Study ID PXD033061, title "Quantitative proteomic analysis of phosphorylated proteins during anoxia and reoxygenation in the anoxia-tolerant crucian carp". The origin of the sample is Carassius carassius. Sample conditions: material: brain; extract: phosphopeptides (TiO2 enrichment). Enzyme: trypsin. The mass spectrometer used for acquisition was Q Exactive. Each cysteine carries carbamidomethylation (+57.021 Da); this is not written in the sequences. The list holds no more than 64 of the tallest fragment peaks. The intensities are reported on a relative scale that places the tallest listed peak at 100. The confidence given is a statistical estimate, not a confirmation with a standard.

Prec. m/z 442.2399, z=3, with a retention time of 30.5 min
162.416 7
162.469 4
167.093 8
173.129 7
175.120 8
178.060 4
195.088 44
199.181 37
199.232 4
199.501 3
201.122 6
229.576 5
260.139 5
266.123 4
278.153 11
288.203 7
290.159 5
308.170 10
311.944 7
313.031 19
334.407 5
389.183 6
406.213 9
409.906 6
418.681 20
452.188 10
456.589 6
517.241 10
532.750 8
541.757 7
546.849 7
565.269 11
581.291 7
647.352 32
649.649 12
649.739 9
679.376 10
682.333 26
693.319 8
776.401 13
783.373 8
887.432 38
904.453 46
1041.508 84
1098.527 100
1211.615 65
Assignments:
mz,ion
278.153,y_2
406.213,y_3
647.352,y_5
776.401,y_6
904.453,y_7
1041.508,y_8
1098.527,y_9
1211.615,y_10
389.183,y_3-NH3
517.241,y_4-NH3
887.432,y_7-NH3
581.291,b_10-NH3++
199.181,a_2
167.093,int. GH-CO
195.088,int. GH
266.123,int. HQ
308.170,int. LGH
452.188,int. GHQE
Rank 1: LLGHQELQQMK, confident, 99%
Modified residues: none
Chemical formula: C57H97N17O17S
Calculated mass: 1323.6969 Da
Explained intensity: 70%
Cleavages seen: 8 of 10
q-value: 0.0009